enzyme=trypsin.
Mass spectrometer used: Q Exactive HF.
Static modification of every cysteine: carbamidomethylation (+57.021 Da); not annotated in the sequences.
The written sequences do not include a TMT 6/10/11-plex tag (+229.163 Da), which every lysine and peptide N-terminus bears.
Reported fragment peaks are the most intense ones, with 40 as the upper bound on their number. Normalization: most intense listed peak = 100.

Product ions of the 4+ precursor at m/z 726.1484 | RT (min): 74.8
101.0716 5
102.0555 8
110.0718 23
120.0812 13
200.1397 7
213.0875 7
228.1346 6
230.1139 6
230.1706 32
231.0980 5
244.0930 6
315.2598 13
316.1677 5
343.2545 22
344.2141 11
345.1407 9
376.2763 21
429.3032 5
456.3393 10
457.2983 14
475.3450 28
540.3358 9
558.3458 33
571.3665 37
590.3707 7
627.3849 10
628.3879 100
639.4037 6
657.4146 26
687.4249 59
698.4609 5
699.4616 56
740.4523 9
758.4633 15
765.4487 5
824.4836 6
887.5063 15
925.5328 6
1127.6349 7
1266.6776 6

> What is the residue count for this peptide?
Residue count: 22.

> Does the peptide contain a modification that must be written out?
No, there is none to report.

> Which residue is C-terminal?
K (lysine).

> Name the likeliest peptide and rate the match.
NLTVTETQDAVFSVELTHPDVK (confidence 0.99)

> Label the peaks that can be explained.
immonium Q at 101.0716 | immonium E at 102.0555 | immonium H at 110.0718 | immonium F at 120.0812 | internal-PD at 213.0875 | internal-TQ at 230.1139 | cleaved tag at 230.1706 | internal-TE at 231.0980 | internal-QD at 244.0930 | b(1) at 344.2141 | internal-TQD at 345.1407 | y(1) at 376.2763 | a(2) at 429.3032 | b(2) at 457.2983 | y(2) at 475.3450 | b(3)-H2O at 540.3358 | b(3) at 558.3458 | y(3) at 590.3707 | b(4)-H2O at 639.4037 | b(4) at 657.4146 | y(4) at 687.4249 | b(5)-H2O at 740.4523 | b(5) at 758.4633 | y(5) at 824.4836 | b(6) at 887.5063 | y(6) at 925.5328

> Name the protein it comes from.
Titin (Ttn, A2ASS6), residues 2721 to 2742.

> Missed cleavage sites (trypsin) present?
No.

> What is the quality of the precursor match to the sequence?
By calculation the m/z is 726.1457, which means an error of +3.7 ppm.